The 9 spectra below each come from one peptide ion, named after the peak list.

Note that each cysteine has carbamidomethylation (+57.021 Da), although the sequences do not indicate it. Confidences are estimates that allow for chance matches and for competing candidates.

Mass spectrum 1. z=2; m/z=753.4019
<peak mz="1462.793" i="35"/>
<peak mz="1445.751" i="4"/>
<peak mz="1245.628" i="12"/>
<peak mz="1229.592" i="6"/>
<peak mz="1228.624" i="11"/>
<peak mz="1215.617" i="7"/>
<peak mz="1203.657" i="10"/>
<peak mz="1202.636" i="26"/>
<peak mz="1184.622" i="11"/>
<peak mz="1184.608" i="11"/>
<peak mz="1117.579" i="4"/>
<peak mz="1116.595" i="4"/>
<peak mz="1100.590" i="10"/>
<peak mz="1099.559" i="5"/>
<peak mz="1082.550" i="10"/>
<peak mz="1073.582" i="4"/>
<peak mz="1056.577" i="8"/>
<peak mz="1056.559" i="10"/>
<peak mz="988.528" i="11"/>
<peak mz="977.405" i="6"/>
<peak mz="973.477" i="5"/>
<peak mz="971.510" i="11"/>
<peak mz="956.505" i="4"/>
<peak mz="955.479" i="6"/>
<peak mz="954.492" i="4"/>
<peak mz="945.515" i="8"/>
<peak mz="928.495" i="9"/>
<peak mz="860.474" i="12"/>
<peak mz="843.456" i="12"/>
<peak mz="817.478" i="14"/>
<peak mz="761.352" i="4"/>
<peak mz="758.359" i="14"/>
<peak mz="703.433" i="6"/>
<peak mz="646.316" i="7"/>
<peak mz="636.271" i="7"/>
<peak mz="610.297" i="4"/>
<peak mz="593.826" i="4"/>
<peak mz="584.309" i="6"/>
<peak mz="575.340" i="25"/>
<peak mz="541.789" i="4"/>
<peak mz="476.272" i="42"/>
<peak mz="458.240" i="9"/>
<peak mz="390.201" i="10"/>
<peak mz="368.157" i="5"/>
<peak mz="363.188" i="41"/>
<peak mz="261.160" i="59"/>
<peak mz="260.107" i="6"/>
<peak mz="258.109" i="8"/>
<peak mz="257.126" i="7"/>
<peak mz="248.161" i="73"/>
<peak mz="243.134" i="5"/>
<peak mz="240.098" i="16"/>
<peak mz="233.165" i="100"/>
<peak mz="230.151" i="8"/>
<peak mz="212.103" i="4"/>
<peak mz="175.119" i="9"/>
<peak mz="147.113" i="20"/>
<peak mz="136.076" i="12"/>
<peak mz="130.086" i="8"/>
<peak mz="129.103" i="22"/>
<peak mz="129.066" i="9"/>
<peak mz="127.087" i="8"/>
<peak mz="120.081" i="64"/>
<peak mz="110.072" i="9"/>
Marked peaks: 147.113 (y1) | 248.161 (y2) | 363.188 (y3) | 476.272 (y4) | 575.340 (y5) | 860.474 (y7) | 988.528 (y8) | 1116.595 (y9) | 1245.628 (y10) | 261.160 (b2) | 390.201 (b3) | 646.316 (b5) | 129.103 (y1-H2O) | 130.086 (y1-NH3) | 230.151 (y2-H2O) | 843.456 (y7-NH3) | 971.510 (y8-NH3) | 1099.559 (y9-NH3) | 1228.624 (y10-NH3) | 233.165 (a2) | 240.098 (int EQ-H2O) | 243.134 (int LE) | 257.126 (int QQ) | 258.109 (int EQ) | 120.081 (imm. F)
Assignment: FLEQQNK(carb)VLDTK (85%)
Matched intensity: 64%
Bonds covered: 9 of 11
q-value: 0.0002
Neutral mass: 1504.789 Da
Residues whose order the peaks leave open: F1-L2, N6-K7

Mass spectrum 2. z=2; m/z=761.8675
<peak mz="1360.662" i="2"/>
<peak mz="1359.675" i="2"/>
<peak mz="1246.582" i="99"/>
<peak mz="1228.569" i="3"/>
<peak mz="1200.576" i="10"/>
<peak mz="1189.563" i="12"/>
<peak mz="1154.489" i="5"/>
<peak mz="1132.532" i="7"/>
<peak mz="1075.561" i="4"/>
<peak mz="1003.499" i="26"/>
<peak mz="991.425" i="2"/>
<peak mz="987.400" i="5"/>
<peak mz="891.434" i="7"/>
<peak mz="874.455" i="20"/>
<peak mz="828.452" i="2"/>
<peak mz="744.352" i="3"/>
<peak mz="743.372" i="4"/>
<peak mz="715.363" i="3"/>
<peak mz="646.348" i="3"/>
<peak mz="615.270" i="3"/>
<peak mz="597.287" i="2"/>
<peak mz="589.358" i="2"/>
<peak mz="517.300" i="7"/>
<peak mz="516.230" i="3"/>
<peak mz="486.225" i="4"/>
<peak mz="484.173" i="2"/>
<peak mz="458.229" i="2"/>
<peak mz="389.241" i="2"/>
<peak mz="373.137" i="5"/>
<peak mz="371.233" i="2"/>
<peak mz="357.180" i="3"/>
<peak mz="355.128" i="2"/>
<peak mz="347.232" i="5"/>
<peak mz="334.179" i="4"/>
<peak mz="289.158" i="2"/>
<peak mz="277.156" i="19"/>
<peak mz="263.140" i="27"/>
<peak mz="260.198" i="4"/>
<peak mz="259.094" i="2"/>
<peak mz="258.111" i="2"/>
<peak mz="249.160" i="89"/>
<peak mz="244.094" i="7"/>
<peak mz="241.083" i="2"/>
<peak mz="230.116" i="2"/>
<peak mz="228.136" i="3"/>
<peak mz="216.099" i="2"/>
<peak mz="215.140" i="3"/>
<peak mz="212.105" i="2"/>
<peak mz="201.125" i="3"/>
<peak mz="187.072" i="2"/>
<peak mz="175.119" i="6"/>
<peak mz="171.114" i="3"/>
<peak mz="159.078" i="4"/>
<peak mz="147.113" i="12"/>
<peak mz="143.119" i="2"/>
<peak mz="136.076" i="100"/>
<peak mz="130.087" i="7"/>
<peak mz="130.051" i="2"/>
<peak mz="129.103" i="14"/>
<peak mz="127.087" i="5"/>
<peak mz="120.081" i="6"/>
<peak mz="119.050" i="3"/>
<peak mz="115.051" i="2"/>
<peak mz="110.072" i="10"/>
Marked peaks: 147.113 (y1) | 260.198 (y2) | 389.241 (y3) | 517.300 (y4) | 646.348 (y5) | 874.455 (y7) | 1003.499 (y8) | 1132.532 (y9) | 1189.563 (y10) | 1246.582 (y11) | 1359.675 (y12) | 277.156 (b2) | 334.179 (b3) | 129.103 (y1-H2O) | 130.087 (y1-NH3) | 371.233 (y3-H2O) | 1228.569 (y11-H2O) | 744.352 (b7-H2O) | 249.160 (a2) | 115.051 (int GG) | 143.119 (int LG-CO) | 159.078 (int GE-CO) | 171.114 (int LG) | 187.072 (int GE) | 228.136 (int LGG) | 230.116 (int EQ-CO) | 241.083 (int EE-H2O) | 244.094 (int GGE) | 258.111 (int EQ) | 259.094 (int EE) | 355.128 (int S(fo)EQ-H2O) | 357.180 (int LGGE) | 373.137 (int S(fo)EQ) | 486.225 (int LS(fo)EQ) | 136.076 (imm. Y)
Assignment: YLGGEELS(fo)EQEIK (85%)
Matched intensity: 78%
Bonds covered: 11 of 12
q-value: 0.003
Neutral mass: 1521.720 Da
Residues whose order the peaks leave open: L7-S8

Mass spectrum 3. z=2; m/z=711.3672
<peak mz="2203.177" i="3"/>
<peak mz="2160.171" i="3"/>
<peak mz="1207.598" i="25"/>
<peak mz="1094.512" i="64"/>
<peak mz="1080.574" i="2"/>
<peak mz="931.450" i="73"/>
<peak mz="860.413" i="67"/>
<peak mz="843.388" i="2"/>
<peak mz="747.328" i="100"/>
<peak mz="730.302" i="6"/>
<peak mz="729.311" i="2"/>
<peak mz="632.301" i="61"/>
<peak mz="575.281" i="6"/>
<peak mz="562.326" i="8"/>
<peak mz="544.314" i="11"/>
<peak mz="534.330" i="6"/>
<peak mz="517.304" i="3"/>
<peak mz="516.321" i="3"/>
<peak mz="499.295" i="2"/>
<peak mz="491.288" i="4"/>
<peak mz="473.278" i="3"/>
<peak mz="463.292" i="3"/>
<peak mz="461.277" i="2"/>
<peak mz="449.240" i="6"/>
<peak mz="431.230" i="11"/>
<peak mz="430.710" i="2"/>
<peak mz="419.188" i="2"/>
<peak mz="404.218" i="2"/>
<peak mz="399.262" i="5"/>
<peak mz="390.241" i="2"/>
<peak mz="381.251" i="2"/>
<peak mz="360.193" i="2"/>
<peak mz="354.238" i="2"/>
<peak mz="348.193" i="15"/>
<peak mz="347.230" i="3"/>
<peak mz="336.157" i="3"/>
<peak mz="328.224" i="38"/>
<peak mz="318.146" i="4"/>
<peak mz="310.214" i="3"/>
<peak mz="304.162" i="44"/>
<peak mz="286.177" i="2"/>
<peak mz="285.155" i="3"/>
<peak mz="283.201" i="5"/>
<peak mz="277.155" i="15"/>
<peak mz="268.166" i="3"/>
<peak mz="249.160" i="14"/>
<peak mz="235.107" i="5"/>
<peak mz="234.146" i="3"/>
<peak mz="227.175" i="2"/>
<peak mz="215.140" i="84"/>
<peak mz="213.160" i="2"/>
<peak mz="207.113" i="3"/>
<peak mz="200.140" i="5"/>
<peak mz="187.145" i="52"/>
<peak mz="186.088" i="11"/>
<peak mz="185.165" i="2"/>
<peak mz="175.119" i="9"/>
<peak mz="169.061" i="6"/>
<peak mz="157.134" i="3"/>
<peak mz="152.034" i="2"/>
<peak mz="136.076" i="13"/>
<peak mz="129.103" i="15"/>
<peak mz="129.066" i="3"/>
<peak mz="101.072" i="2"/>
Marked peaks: 175.119 (y1) | 304.162 (y2) | 419.188 (y3) | 575.281 (y5) | 632.301 (y6) | 747.328 (y7) | 860.413 (y8) | 430.710 (y8^2) | 931.450 (y9) | 1094.512 (y10) | 1207.598 (y11) | 215.140 (b2) | 328.224 (b3) | 491.288 (b4) | 562.326 (b5) | 729.311 (y7-H2O) | 730.302 (y7-NH3) | 843.388 (y8-NH3) | 310.214 (b3-H2O) | 473.278 (b4-H2O) | 544.314 (b5-H2O) | 187.145 (a2) | 463.292 (a4) | 534.330 (a5) | 207.113 (int YA-CO) | 227.175 (int LL) | 235.107 (int YA) | 249.160 (int LY-CO) | 277.155 (int LY) | 348.193 (int LYA) | 390.241 (int LLY) | 461.277 (int LLYA) | 136.076 (imm. Y)
Assignment: TLLYAIN(deam)GGVDER (99%)
Matched intensity: 86%
Bonds covered: 10 of 12
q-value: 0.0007
Protein match: Formate acetyltransferase (pflB, A0A7H8UCN3)
Location: 446-458
Species: Enterobacter cloacae
Neutral mass: 1420.720 Da
Residues whose order the peaks leave open: T1-L2, G9-V10

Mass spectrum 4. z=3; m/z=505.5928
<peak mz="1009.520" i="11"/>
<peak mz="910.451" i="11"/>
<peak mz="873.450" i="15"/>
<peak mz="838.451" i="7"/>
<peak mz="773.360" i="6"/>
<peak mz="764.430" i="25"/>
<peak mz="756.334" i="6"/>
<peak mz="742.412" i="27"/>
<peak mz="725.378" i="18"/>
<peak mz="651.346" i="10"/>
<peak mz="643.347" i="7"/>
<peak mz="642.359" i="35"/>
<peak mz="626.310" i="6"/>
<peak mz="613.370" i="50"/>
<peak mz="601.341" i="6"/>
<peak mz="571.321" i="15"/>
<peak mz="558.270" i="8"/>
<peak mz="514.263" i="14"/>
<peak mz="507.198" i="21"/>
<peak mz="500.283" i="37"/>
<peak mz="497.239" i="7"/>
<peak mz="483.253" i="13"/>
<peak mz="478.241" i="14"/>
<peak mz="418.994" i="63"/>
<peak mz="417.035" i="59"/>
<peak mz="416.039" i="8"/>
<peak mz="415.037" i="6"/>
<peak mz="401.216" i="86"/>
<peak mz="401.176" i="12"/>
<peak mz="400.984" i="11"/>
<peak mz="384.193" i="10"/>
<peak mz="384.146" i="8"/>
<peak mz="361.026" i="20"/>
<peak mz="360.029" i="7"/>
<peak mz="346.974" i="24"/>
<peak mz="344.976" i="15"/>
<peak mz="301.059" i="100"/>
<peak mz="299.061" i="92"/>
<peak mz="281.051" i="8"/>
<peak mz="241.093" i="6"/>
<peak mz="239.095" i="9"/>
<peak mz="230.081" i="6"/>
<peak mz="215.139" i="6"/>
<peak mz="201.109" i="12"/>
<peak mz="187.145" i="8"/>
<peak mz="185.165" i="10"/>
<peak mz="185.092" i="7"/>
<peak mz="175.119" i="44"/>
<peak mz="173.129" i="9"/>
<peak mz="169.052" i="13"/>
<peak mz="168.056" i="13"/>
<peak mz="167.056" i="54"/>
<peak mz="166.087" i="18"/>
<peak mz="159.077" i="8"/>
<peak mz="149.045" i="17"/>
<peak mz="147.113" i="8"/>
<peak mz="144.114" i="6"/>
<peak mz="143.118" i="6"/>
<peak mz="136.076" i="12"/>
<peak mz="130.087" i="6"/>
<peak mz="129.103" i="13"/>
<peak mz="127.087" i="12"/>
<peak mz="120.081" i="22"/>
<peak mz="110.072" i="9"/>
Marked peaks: 175.119 (y1) | 401.216 (y3) | 201.109 (y3^2) | 500.283 (y4) | 613.370 (y5) | 742.412 (y6) | 873.450 (y7) | 643.347 (y10^2) | 230.081 (b2) | 401.176 (b3) | 514.263 (b4) | 773.360 (b6) | 384.193 (y3-NH3) | 483.253 (y4-NH3) | 725.378 (y6-NH3) | 384.146 (b3-NH3) | 497.239 (b4-NH3) | 756.334 (b6-NH3)
Assignment: DNK(carb)LQMELVPER (85%)
Matched intensity: 31%
Bonds covered: 9 of 11
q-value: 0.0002
Neutral mass: 1513.757 Da
Residues whose order the peaks leave open: D1-N2, P10-E11

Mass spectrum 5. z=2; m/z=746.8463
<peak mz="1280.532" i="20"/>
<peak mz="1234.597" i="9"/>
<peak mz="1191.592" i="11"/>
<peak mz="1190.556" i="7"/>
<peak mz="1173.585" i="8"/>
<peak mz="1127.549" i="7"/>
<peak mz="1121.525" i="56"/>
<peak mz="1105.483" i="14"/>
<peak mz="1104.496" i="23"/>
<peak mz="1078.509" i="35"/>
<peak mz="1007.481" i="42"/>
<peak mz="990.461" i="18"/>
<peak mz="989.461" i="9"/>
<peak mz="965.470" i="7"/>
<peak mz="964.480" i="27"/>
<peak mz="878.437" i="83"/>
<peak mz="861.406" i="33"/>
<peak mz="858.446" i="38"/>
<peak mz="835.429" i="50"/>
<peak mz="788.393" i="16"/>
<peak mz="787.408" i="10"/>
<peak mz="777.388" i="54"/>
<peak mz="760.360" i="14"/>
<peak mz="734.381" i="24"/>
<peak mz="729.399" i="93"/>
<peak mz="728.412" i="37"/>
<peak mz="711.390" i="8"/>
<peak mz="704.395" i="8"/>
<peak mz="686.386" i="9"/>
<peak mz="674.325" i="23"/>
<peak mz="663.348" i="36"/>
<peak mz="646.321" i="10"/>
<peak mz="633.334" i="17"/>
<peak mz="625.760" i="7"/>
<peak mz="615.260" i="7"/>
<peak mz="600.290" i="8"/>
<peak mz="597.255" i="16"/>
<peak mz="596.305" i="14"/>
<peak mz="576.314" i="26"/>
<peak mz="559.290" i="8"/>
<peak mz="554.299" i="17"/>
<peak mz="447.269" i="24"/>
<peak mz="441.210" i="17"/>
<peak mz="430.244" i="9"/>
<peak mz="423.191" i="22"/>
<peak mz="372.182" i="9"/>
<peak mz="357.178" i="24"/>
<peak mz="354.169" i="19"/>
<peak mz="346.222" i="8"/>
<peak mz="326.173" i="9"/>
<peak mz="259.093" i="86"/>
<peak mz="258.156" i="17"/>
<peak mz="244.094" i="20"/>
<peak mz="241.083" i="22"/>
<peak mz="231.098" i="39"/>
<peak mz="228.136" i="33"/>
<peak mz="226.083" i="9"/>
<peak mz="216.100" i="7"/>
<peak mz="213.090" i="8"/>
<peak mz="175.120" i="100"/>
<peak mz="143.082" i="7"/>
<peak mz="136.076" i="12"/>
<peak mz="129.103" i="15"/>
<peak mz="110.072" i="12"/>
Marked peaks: 175.120 (y1) | 346.222 (y2) | 447.269 (y3) | 576.314 (y4) | 663.348 (y5) | 777.388 (y6) | 878.437 (y7) | 1007.481 (y8) | 1121.525 (y9) | 1234.597 (y10) | 259.093 (b2) | 372.182 (b3) | 615.260 (b5) | 430.244 (y3-NH3) | 559.290 (y4-NH3) | 646.321 (y5-NH3) | 760.360 (y6-NH3) | 861.406 (y7-NH3) | 989.461 (y8-H2O) | 990.461 (y8-NH3) | 1104.496 (y9-NH3) | 241.083 (b2-H2O) | 354.169 (b3-H2O) | 597.255 (b5-H2O) | 231.098 (a2) | 216.100 (int TN) | 226.083 (int NE-H2O) | 228.136 (int LN) | 244.094 (int NE) | 357.178 (int ELN)
Assignment: EELNETNSETK(carb)R (90%)
Matched intensity: 57%
Bonds covered: 10 of 11
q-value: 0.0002
Protein match: DNA-directed RNA polymerase subunit beta' (rpoC, A0A7H8UAG5)
Location: 203-214
Species: Enterobacter cloacae
Neutral mass: 1491.678 Da
Residues whose order the peaks leave open: none

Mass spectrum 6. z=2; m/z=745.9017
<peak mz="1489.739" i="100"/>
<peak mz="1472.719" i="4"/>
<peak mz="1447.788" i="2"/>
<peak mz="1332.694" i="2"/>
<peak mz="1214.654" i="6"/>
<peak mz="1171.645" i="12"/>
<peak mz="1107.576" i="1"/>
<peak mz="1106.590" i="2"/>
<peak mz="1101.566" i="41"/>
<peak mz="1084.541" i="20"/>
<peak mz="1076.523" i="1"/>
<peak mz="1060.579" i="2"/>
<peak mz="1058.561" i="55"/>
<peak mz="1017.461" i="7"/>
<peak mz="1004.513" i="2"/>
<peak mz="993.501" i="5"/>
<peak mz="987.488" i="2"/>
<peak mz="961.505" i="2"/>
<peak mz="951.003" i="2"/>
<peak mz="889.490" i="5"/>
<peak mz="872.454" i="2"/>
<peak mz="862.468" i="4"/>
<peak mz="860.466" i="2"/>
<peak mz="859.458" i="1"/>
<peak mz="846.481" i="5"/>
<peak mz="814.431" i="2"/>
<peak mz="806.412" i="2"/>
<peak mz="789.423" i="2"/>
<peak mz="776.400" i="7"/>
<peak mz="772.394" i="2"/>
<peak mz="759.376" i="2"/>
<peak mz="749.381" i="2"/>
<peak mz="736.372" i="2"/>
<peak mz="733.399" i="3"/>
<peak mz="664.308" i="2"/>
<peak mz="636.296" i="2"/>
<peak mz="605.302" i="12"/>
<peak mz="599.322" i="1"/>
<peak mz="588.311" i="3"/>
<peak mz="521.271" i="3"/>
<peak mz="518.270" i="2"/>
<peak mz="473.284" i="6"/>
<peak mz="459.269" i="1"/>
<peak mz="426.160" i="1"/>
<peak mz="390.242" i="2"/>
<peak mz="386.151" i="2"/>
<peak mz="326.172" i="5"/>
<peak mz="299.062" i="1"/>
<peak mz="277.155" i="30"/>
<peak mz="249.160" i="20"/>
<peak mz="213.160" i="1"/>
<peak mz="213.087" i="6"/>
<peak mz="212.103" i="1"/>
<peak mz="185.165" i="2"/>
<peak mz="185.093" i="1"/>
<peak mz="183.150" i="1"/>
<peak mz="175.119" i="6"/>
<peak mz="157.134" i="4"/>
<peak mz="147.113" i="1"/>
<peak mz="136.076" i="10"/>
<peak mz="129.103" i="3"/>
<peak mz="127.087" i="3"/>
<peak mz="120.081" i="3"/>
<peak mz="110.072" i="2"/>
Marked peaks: 175.119 (y1) | 518.270 (y5) | 605.302 (y6) | 776.400 (y7) | 889.490 (y8) | 1004.513 (y9) | 1101.566 (y10) | 1214.654 (y11) | 277.155 (b2) | 390.242 (b3) | 1060.579 (b9) | 759.376 (y7-NH3) | 872.454 (y8-NH3) | 987.488 (y9-NH3) | 1084.541 (y10-NH3) | 599.322 (y11-NH3^2) | 249.160 (a2) | 326.172 (int LPD) | 136.076 (imm. Y)
Assignment: LYLPDIK(carb)SSNAAR (90%)
Matched intensity: 39%
Bonds covered: 9 of 12
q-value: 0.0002
Neutral mass: 1489.789 Da
Residues whose order the peaks leave open: L1-Y2, N10-A12

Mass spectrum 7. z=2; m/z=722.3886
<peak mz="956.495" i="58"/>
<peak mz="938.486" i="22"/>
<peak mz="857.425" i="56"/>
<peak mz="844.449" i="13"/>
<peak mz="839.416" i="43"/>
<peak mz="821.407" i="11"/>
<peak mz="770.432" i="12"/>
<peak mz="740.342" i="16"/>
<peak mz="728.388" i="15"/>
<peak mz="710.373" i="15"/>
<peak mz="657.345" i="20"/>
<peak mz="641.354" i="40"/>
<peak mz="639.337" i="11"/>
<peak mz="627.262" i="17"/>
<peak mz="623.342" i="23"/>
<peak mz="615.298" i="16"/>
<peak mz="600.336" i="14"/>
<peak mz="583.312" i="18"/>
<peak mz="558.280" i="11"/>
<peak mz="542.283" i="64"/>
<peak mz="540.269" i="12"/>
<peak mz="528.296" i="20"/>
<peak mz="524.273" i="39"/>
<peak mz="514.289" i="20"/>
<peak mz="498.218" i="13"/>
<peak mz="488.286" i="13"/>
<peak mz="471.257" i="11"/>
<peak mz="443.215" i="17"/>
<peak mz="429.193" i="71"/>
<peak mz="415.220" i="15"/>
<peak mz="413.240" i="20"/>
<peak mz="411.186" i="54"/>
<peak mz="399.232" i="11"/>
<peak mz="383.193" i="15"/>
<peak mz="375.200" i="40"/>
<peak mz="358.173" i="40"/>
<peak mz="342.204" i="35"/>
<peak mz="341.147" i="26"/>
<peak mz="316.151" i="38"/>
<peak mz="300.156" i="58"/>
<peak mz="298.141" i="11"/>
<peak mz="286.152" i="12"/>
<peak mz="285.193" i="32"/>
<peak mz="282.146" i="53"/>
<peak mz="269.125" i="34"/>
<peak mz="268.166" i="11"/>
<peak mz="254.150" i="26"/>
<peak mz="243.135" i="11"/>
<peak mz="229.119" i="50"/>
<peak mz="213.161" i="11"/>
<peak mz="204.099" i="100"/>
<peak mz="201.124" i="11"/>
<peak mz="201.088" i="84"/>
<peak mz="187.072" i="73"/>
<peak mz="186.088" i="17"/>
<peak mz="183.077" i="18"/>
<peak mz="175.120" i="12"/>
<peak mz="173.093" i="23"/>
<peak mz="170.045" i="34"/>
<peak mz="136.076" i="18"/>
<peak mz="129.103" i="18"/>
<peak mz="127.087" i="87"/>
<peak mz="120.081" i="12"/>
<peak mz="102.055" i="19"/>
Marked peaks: 204.099 (y2) | 375.200 (y3) | 488.286 (y4) | 201.088 (b2) | 300.156 (b3) | 542.283 (b5) | 641.354 (b6) | 728.388 (b7) | 857.425 (b8) | 956.495 (b9) | 186.088 (y2-H2O) | 187.072 (y2-NH3) | 358.173 (y3-NH3) | 471.257 (y4-NH3) | 183.077 (b2-H2O) | 282.146 (b3-H2O) | 411.186 (b4-H2O) | 524.273 (b5-H2O) | 623.342 (b6-H2O) | 710.373 (b7-H2O) | 839.416 (b8-H2O) | 938.486 (b9-H2O) | 102.055 (a1) | 173.093 (a2) | 514.289 (a5) | 201.124 (int VE-CO) | 213.161 (int IV) | 229.119 (int VE) | 243.135 (int EI) | 285.193 (int LK(carb)) | 286.152 (int K(carb)N) | 298.141 (int VSE-H2O) | 316.151 (int VSE) | 342.204 (int VEI) | 413.240 (int AVEI) | 415.220 (int VSEV)
Assignment: EAVEIVSEVLK(carb)NA (90%)
Matched intensity: 68%
Bonds covered: 9 of 12
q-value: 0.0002
Neutral mass: 1442.763 Da
Residues whose order the peaks leave open: E1-A2, E4-I5, N12-A13

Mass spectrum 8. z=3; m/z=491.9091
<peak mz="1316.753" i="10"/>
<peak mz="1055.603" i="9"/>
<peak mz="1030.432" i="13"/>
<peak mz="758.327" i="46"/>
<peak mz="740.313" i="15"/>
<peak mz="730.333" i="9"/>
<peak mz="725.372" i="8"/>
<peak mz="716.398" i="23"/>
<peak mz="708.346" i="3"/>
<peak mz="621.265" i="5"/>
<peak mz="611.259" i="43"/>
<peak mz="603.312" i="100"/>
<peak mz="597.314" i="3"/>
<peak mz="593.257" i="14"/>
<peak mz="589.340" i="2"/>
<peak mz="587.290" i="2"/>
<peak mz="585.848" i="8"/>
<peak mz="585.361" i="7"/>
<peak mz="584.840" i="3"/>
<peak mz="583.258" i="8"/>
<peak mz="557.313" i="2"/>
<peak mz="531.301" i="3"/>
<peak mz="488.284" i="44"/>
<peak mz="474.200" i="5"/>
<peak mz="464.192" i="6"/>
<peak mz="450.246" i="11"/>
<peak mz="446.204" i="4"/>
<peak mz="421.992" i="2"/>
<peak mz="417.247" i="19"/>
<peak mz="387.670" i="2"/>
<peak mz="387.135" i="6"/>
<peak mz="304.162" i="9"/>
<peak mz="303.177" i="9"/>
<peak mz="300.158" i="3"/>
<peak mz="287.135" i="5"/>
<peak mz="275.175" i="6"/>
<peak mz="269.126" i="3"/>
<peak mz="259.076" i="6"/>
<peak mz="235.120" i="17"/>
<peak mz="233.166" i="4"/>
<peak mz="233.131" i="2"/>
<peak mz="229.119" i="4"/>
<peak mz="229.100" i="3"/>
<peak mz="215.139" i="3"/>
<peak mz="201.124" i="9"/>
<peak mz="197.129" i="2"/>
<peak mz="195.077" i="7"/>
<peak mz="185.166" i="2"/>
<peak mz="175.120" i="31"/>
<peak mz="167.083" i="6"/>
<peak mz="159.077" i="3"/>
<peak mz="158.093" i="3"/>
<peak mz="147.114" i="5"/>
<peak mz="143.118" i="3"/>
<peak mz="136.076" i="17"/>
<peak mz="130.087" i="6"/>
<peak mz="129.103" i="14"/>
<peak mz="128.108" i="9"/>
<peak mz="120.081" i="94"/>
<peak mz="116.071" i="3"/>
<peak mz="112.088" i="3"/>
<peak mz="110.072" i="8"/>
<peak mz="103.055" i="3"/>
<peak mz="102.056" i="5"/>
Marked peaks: 175.120 (y1) | 304.162 (y2) | 417.247 (y3) | 488.284 (y4) | 603.312 (y5) | 716.398 (y6) | 235.120 (b2) | 464.192 (b5) | 611.259 (b6) | 758.327 (b7) | 158.093 (y1-NH3) | 287.135 (y2-NH3) | 740.313 (b7-H2O) | 730.333 (a7) | 201.124 (int ID-CO) | 229.119 (int ID) | 300.158 (int IDA) | 474.200 (int PN(deam)GGF) | 621.265 (int PN(deam)GGFF) | 102.056 (imm. E) | 110.072 (imm. H) | 112.088 (imm. R-NH3) | 120.081 (imm. F)
Assignment: HPN(deam)GGFFIDAIER (95%)
Matched intensity: 68%
Bonds covered: 9 of 12
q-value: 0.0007
Protein match: Cytosine-specific methyltransferase (HWQ14_02120, A0A7H8UAQ8)
Location: 130-142
Species: Enterobacter cloacae
Neutral mass: 1472.705 Da
Residues whose order the peaks leave open: H1-P2, N3-G5

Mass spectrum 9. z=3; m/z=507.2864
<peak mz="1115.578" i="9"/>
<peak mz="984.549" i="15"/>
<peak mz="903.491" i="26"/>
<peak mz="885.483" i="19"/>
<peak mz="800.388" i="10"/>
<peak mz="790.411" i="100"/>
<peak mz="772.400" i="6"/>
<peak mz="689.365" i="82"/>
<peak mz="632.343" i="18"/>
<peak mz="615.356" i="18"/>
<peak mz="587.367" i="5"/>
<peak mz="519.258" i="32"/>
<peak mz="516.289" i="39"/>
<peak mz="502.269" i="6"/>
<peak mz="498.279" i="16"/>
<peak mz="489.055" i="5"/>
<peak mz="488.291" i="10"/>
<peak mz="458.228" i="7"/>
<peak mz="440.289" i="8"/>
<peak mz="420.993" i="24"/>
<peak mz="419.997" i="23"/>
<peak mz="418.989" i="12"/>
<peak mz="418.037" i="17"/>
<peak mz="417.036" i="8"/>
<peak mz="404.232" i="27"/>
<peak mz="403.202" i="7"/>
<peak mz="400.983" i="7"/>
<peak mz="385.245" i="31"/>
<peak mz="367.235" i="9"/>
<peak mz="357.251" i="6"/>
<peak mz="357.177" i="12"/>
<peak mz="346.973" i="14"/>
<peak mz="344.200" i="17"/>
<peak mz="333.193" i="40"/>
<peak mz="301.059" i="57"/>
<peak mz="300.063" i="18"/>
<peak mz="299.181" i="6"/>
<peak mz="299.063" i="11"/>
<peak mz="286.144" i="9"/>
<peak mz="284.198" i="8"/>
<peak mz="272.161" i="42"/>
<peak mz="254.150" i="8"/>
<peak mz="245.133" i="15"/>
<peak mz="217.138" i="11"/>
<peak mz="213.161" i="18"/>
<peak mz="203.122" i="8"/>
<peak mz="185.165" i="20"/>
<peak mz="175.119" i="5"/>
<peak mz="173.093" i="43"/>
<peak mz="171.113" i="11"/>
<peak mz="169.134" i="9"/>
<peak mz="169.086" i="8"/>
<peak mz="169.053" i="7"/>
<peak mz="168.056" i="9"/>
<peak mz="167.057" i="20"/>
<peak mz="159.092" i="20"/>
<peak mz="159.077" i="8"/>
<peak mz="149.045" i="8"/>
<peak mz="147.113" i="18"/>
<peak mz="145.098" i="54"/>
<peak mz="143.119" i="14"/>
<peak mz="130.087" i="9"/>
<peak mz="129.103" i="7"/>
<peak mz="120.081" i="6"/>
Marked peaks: 147.113 (y1) | 333.193 (y2) | 404.232 (y3) | 519.258 (y4) | 632.343 (y5) | 689.365 (y6) | 790.411 (y7) | 903.491 (y8) | 173.093 (b2) | 272.161 (b3) | 385.245 (b4) | 516.289 (b5) | 615.356 (b6) | 129.103 (y1-H2O) | 130.087 (y1-NH3) | 772.400 (y7-H2O) | 885.483 (y8-H2O) | 984.549 (y9-H2O) | 254.150 (b3-H2O) | 367.235 (b4-H2O) | 498.279 (b5-H2O) | 145.098 (a2) | 357.251 (a4) | 488.291 (a5) | 143.119 (int AV-CO) | 159.077 (int TG) | 171.113 (int AV) | 185.165 (int VL-CO) | 213.161 (int VL) | 217.138 (int LM-CO) | 245.133 (int LM) | 284.198 (int AVL) | 344.200 (int VLM) | 357.177 (int GLDA) | 159.092 (imm. W)
Assignment: TAVLMVLTGLDAWK picked at isotope +2 (99%)
Matched intensity: 71%
Bonds covered: 12 of 13
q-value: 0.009
Neutral mass: 1518.837 Da (M+2 peak)
Residues whose order the peaks leave open: T1-A2

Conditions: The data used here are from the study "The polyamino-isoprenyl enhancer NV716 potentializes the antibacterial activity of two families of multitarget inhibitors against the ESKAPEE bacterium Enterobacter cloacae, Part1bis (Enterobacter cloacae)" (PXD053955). Species sampled: Enterobacter cloacae. The digestion used trypsin. The spectra were recorded on Q Exactive Plus. The peak lists were processed by MaxQuant, which moves fragments of known charge to their 1+ m/z.